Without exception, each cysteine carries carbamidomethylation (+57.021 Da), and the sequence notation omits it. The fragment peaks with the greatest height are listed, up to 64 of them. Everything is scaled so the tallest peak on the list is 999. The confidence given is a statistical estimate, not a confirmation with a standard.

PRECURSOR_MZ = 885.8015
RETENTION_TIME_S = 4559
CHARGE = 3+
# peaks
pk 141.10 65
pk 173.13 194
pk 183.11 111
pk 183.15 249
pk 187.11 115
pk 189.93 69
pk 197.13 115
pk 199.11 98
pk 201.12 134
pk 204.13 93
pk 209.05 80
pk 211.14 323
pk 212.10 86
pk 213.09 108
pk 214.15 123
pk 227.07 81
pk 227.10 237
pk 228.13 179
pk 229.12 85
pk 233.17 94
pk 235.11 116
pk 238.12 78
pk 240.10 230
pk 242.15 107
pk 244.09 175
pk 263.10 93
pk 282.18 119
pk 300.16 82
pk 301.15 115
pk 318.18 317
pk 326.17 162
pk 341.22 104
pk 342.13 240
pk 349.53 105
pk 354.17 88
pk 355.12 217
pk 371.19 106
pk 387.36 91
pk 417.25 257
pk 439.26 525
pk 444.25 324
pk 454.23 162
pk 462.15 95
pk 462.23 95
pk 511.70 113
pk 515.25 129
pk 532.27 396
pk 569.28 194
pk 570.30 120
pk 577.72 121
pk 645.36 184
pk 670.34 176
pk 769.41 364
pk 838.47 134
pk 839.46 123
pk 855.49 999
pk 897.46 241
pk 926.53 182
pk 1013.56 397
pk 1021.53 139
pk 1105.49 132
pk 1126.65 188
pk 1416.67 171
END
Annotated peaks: 204.13 -> y2, 318.18 -> y3, 417.25 -> y4, 532.27 -> y5, 645.36 -> y6, 855.49 -> y8, 926.53 -> y9, 1013.56 -> y10, 1126.65 -> y11, 201.12 -> b2, 444.25 -> b4, 670.34 -> b6, 769.41 -> b7, 897.46 -> b8, 570.30 -> b10++, 187.11 -> y2-NH3, 301.15 -> y3-NH3, 838.47 -> y8-NH3, 183.11 -> b2-H2O, 173.13 -> a2, 183.15 -> int PL-CO, 199.11 -> int PE-CO, 211.14 -> int PL, 213.09 -> int DP, 214.15 -> int QI-CO, 227.10 -> int PE, 228.13 -> int VQ, 229.12 -> int EV, 235.11 -> int DF-CO, 242.15 -> int QI, 244.09 -> int QD, 263.10 -> int DF, 282.18 -> int APL, 326.17 -> int PEV, 341.22 -> int VQI, 342.13 -> int DPE, 371.19 -> int QIE, 439.26 -> int PLID, 454.23 -> int PEVQ
Hits:
#1 SLKDPEVQIEQDFISAPLIDVNGK (0.99)
PTMs: none
Calculated monoisotopic mass: 2654.3803 Da
Share of listed intensity explained: 75%
Backbone bonds with an ion: 15 of 23
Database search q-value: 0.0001
Protein: Heat shock protein hsp88 (MMYC01_200975, A0A175WGF5)
Order not shown by the fragments: S1-L2, K3-D4, P5-E6, I9-E10, Q11-F13, P17-L18, G23-K24

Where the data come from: Organism of origin: Madurella mycetomatis. Experimental condition: strain: MM55; material: mycelia; treatment: iron limitation; time: 7 days; medium: iron-deplete yeast nitrogen base with glucose and glutamine, pH 6.5; extract: SDS lysate, FASP tryptic digest. Protease used: trypsin. MS2 spectra: HCD, acquired on Q Exactive.